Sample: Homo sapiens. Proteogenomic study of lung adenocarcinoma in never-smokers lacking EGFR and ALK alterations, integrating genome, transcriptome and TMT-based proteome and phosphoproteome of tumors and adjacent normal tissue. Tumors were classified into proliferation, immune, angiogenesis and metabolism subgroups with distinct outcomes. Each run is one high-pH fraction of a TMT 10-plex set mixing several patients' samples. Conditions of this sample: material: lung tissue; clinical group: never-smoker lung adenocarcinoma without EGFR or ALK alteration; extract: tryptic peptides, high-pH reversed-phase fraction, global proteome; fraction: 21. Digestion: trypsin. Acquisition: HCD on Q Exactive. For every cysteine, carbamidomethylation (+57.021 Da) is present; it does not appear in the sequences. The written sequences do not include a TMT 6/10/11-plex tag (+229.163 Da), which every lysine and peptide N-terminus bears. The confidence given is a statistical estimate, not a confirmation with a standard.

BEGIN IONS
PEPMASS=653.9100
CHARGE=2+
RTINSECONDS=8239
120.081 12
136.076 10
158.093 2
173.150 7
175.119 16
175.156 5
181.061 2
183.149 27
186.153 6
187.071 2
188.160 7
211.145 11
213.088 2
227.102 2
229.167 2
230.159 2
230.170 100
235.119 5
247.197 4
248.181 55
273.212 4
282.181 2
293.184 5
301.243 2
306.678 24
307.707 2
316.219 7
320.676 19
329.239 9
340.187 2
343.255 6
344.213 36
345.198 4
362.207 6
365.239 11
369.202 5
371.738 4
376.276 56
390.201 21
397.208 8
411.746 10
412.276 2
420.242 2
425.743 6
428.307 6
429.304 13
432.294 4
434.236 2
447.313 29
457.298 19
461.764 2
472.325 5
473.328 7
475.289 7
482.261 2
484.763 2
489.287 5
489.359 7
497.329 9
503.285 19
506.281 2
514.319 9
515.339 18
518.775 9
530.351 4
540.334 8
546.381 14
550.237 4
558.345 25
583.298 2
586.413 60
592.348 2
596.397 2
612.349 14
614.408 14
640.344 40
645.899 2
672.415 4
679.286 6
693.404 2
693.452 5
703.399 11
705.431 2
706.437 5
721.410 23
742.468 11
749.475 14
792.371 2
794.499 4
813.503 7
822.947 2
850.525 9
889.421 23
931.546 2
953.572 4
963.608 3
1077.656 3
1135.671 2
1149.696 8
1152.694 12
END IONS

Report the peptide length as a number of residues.
The peptide is 7 residues long.

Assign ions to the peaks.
[(376.276, "y1 +K"), (489.359, "y2 +L"), (586.413, "y3 +P"), (749.475, "y4 +Y"), (850.525, "y5 +T"), (963.608, "y6 +L"), (344.213, "b1 +N"), (457.298, "b2 +L"), (558.345, "b3 +T"), (721.410, "b4 +Y"), (931.546, "b6 +PL"), (540.334, "b3-H2O"), (703.399, "b4-H2O"), (316.219, "a1"), (429.304, "a2"), (530.351, "a3"), (136.076, "imm(Y)"), (230.170, "whole tag")]

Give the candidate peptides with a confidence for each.
#1 NLTYPLK (confidence 0.99)

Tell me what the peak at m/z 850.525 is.
Peak at m/z 850.525, assigned y5: the last 5 residues (TYPLK), charge 1+.